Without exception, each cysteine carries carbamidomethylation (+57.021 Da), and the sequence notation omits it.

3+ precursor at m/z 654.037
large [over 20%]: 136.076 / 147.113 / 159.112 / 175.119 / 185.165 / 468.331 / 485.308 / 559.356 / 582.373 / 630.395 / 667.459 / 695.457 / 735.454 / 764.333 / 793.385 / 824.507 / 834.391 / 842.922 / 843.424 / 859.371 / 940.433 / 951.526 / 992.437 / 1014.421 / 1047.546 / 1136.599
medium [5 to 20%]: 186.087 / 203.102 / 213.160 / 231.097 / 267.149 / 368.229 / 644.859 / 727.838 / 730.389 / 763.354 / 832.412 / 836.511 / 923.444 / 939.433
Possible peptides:
1) RVVINIEGQDTPHLLGAK - 99%
Molecular formula: C86H146N26O26
Calculated monoisotopic mass: 1959.0902 Da
Explained intensity: 39%
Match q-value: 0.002
Source protein: Uncharacterized protein (100119722, A0A7M7G8H0)
Peptide ends: one end was not made by the enzyme
Assigned peaks: 147.113 y(1), 735.454 y(7), 368.229 y(7)(2+), 836.511 y(8), 951.526 y(9), 1136.599 y(11), 468.331 b(4), 582.373 b(5), 695.457 b(6), 824.507 b(7), 730.389 b(13)(2+), 667.459 a(6)

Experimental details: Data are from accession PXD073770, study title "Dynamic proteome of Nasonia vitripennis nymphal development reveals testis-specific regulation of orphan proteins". The sample under study is from Nasonia vitripennis. Peptides were generated by digestion with trypsin. Instrument: Q Exactive HF.